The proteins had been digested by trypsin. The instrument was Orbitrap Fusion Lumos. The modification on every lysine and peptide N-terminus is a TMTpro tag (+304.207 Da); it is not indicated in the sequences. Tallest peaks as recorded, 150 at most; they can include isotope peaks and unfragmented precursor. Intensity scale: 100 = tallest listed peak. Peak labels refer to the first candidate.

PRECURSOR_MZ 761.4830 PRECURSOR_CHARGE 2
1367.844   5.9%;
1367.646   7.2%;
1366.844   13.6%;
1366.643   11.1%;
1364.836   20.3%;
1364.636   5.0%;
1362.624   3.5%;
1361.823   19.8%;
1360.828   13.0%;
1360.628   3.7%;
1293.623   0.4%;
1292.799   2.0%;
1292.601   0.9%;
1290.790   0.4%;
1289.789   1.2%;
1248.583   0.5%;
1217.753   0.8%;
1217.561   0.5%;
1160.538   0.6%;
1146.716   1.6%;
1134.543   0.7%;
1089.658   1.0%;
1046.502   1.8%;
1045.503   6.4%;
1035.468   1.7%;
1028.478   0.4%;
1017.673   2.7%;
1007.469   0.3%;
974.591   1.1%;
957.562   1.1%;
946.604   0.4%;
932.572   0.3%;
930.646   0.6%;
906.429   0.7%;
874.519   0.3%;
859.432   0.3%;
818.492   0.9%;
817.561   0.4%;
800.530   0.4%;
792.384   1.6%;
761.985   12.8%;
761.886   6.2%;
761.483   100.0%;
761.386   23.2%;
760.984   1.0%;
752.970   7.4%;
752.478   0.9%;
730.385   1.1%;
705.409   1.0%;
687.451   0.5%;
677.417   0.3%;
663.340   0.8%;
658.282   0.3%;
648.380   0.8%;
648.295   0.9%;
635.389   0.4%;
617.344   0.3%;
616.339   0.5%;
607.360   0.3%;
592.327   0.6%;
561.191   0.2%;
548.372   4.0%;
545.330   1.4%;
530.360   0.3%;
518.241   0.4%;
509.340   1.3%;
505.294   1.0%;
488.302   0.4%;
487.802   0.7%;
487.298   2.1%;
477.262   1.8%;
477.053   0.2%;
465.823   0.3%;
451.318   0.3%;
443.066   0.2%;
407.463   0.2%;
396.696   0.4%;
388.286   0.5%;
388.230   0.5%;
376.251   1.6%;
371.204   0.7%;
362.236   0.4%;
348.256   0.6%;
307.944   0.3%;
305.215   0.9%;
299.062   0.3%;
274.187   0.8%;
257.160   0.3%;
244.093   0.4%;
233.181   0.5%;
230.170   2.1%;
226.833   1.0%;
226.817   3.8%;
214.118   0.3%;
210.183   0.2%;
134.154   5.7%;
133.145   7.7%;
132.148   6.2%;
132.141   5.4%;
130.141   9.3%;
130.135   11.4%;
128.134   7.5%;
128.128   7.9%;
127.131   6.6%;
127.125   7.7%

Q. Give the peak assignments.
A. 451.32 is y1; 548.37 is y2; 817.56 is y4; 930.65 is y5; 465.82 is y5(2+); 1017.67 is y6; 509.34 is y6(2+); 1146.72 is y7; 376.25 is b1; 505.29 is b2; 592.33 is b3; 705.41 is b4; 818.49 is b5; 974.59 is b6; 530.36 is y2-H2O; 687.45 is y3-NH3; 800.53 is y4-NH3; 957.56 is b6-NH3; 348.26 is a1; 677.42 is a4; 946.60 is a6; 752.48 is precursor-H2O(2+); 752.97 is precursor-NH3(2+); 761.48 is precursor(2+); 305.22 is cleaved tag; 127.13 is tag reporter; 127.13 is tag reporter; 128.13 is tag reporter; 128.13 is tag reporter; 130.14 is tag reporter; 130.14 is tag reporter; 132.14 is tag reporter; 132.15 is tag reporter; 133.15 is tag reporter; 134.15 is tag reporter; 761.99 is precursor(2+) iso1

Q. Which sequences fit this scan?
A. AESLLRPK, 99%

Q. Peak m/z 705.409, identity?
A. m/z 705.409, ion b4, the first 4 residues (AESL), charge 1+.

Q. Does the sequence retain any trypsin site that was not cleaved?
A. No site was missed.